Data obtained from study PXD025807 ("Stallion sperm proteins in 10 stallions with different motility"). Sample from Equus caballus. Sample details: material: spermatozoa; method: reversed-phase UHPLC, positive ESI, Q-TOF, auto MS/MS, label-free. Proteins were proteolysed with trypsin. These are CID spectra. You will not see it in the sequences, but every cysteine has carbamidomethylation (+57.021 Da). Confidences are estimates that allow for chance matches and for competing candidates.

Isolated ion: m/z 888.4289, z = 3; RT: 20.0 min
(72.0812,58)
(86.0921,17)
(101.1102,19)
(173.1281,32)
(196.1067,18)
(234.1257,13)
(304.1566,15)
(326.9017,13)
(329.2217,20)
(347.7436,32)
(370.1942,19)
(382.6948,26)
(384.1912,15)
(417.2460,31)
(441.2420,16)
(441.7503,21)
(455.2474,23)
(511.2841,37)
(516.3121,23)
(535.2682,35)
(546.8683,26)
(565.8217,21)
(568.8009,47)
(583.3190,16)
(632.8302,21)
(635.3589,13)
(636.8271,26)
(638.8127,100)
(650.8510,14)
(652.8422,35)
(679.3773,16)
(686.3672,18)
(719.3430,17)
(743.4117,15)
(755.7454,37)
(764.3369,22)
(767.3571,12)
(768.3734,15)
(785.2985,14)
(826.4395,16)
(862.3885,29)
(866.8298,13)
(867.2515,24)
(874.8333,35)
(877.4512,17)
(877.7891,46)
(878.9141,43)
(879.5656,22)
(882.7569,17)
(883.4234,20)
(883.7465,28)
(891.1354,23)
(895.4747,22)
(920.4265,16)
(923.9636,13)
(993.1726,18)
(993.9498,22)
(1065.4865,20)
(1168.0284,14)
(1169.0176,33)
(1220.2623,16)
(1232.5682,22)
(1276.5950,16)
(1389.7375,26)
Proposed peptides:
1. TVKVDEHVIDQGDDGDNFYVIER [fairly high, 90%]
Calculated monoisotopic mass: 2662.2511 Da; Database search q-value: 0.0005; Taxon: Equus caballus; Neutral mass: 2662.265 Da; Order not shown by the fragments: T1-K3, V4-I9, G12-D16, E22-R23
Fragment ions:
Imm-V 72.0812
a2 173.1281
y2 304.1566
b3 329.2217
y3 417.2460
b9^2 511.2841
y4 516.3121
b10^2 568.8009
b11^2 632.8302
y5 679.3773
y13^2 764.3369
b14-H2O^2 767.3571
y6 826.4395
b16^2 862.3885
precursor-NH3^3 882.7569
b19-H2O^2 1065.4865
y20^2 1168.0284